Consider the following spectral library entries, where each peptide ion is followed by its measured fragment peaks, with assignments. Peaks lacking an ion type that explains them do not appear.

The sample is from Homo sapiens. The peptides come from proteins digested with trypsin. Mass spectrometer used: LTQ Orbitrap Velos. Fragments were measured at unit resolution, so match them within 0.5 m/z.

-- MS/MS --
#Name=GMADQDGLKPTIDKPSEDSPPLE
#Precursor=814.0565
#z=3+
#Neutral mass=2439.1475
│ mz │ Intensity │ Ion │
│ 358.20 │ 381 │ y3 │
│ 455.23 │ 3298 │ y4 │
│ 542.29 │ 460 │ y5 │
│ 618.18 │ 310 │ b6 │
│ 695.17 │ 457 │ b20³⁺ │
│ 735.84 │ 1764 │ b14²⁺ │
│ 762.85 │ 909 │ y14²⁺ │
│ 765.12 │ 1919 │ b22³⁺ │
│ 788.34 │ 675 │ b8 │
│ 827.07 │ 584 │ y15²⁺ │
│ 912.18 │ 500 │ y17²⁺ │
│ 916.46 │ 812 │ b9 │
│ 949.92 │ 983 │ b18²⁺ │
│ 969.49 │ 512 │ y18²⁺ │
│ 970.37 │ 1575 │ y9 │
│ 971.29 │ 339 │ y9 isotope │
│ 984.39 │ 1200 │ b19-H2O²⁺ │
│ 993.56 │ 9999 │ b19²⁺ │
│ 1041.94 │ 1846 │ b20²⁺ │
│ 1126.64 │ 1278 │ y21²⁺ │
│ 1147.03 │ 4641 │ b22²⁺ │
│ 1342.58 │ 359 │ b13 │
Posterior probability: 99%